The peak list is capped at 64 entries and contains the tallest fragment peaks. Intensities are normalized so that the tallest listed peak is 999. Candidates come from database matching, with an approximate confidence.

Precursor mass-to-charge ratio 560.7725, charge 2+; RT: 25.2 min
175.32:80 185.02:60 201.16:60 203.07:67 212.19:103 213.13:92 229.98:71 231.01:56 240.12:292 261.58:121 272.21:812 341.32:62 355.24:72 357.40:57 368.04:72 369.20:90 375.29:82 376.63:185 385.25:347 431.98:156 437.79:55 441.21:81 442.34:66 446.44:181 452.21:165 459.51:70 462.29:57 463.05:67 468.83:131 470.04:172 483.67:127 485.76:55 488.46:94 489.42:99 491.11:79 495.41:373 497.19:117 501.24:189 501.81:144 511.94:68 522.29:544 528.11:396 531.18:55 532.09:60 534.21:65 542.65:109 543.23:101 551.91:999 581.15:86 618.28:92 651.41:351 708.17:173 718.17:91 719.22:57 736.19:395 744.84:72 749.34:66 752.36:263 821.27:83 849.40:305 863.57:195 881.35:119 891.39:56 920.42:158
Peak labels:
a2: 212.19
b2: 240.12
y4(2+): 261.58
y2: 272.21
b3: 369.20
y6(2+): 376.63
y3: 385.25
y7(2+): 441.21
b4-18: 452.21
b4: 470.04
y4: 522.29
precursor-18(2+): 551.91
b5-18: 581.15
y5: 651.41
b6-18: 718.17
b6: 736.19
y6: 752.36
b7: 849.40
y7: 881.35
Call: [-17.0265]-QQETEHLPR
Confidence: 99%
Elemental formula: C47H73N15O17; Mass error: -0.4 ppm; Matched intensity: 54%; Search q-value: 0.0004; From protein: Protein CIP2A (Cip2a, Q8BWY9); Residues: 559-567; Taxon: Mus musculus

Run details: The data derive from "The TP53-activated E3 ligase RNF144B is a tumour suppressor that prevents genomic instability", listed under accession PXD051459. The sample is from Mus musculus. Sample details: material: oncogene-expressing (E1A, HRas G12V) mouse embryonic fibroblasts; genotype: Rnf144b knockdown (shRNA); medium: DMEM with 10% FBS. Proteolysis was carried out with trypsin. The spectra come from Orbitrap Eclipse, and fragmentation was by HCD. Fragments were measured at unit resolution, so match them within 0.5 m/z.